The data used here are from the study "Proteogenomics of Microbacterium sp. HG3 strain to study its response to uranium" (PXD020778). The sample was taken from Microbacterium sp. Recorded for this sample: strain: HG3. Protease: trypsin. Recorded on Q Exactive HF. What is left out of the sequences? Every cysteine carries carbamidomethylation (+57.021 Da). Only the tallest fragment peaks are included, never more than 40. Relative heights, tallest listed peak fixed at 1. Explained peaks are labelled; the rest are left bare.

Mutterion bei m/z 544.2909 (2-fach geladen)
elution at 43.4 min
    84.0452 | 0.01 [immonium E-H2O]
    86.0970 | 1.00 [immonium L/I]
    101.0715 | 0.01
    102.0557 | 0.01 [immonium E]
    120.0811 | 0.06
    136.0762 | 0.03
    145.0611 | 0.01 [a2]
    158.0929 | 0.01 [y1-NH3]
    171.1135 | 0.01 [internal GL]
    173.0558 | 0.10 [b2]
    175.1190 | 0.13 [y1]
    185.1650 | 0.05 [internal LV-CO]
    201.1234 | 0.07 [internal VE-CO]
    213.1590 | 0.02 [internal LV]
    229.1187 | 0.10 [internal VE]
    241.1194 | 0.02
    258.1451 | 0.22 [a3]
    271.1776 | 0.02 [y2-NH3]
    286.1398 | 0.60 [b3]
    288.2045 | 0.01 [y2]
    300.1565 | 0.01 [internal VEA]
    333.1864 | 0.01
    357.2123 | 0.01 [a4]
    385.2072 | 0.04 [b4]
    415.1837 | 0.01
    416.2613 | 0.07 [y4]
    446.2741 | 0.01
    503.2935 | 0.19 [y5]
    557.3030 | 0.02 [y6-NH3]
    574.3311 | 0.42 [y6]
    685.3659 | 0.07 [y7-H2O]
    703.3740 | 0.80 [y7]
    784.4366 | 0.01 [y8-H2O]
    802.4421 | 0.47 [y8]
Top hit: DGLVEASGALR
Confidence: 0.99
Mods: none
Formula: C45H78N14O17
Theoretical neutral mass: 1086.5669 Da
Precursor mass error: +0.3 ppm
Matched intensity: 97%
Bonds covered: 8 of 10
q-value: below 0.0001
Observed mass: 1086.567 Da
Order not fixed by the main ion series: D1-G2, G8-A9